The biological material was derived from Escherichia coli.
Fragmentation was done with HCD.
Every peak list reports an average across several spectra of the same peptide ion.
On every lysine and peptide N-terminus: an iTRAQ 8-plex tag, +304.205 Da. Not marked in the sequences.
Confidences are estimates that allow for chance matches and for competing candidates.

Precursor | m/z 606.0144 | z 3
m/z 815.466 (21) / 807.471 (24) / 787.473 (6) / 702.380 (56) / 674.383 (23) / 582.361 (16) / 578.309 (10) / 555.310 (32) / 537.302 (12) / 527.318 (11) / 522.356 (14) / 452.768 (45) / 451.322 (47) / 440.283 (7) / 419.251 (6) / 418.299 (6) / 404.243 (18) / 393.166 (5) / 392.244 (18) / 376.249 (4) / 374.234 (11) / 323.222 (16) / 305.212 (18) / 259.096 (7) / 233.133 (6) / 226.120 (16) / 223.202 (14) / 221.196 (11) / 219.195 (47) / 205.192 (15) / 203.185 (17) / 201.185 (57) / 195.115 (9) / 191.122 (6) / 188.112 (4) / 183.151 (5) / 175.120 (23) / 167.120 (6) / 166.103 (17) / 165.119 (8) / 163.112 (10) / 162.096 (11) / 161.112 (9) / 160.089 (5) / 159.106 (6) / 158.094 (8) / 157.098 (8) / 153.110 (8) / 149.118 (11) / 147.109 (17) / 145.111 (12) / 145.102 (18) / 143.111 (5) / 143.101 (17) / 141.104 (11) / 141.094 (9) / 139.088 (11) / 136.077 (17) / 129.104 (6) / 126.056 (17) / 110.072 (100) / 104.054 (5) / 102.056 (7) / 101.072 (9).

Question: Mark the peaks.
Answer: 451.32 y1 +K, 582.36 y2 +M, 807.47 y4 +PQ, 404.24 y4++, 452.77 y5++ +P, 392.24 b1 +S, 555.31 b2 +Y, 702.38 b3 +F, 815.47 b4 +I, 537.30 b2-H2O, 527.32 a2, 674.38 a3, 787.47 a4, 101.07 Q immonium, 104.05 M immonium, 136.08 Y immonium, 305.21 cleaved tag

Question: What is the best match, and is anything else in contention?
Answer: SYFIPPPQMK
Reliability: confident
Other contenders: nothing close

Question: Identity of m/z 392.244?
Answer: You are looking at b1 at m/z 392.244, which corresponds to the first residue (S), charge 1+.

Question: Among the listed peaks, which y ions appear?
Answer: y1, y2, y4 and y5.

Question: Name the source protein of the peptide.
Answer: Exoribonuclease 2 (rnb, P30850), residues 43 to 52.